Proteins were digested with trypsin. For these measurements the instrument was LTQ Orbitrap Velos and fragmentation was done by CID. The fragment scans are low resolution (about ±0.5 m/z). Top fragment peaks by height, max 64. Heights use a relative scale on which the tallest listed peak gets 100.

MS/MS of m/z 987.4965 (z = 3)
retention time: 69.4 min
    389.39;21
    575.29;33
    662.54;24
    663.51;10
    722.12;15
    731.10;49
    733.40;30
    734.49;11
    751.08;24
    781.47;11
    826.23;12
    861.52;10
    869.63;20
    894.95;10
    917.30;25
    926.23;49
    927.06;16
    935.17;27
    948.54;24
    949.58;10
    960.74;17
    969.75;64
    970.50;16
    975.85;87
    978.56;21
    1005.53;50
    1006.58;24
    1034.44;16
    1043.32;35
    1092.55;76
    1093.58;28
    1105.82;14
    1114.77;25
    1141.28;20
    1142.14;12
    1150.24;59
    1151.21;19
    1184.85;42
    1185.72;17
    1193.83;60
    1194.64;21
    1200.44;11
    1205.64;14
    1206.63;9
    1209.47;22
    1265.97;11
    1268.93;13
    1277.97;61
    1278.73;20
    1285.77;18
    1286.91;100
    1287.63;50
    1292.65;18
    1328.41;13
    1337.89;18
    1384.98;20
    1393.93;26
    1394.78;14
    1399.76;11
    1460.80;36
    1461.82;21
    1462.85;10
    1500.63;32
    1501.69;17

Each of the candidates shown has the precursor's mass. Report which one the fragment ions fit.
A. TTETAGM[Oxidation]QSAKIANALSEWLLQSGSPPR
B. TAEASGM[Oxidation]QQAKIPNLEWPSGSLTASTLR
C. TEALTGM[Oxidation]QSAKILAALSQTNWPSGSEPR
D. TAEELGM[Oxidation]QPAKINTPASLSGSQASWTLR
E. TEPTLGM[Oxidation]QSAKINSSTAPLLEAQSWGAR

Choice D, TAEELGM[Oxidation]QPAKINTPASLSGSQASWTLR.

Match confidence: firm
Annotated peaks:
mz,ion
1286.91,b25++
1092.55,y10
1193.83,b24++
1150.24,b23++
1005.53,y9
731.10,y14++
926.23,b18-H2O++
1460.80,y14
1043.32,y20++
575.29,y4
1500.63,b14
733.40,y6
1093.58,y10 M+1
935.17,b18++
1393.93,b27++
1114.77,b22++
948.54,y8
1006.58,y9 M+1
751.08,b14++
1209.47,y23++
978.56,b19++
1461.82,y14 M+1
389.39,y3
869.63,b17-H2O++
1141.28,b23-H2O++
1292.65,y12
1285.77,b12
1501.69,b14 M+1
1205.64,y11
1265.97,y24++
1399.76,b13
734.49,y6 M+1
781.47,y15++
861.52,y7
949.58,y8 M+1
894.95,y17++
1206.63,y11 M+1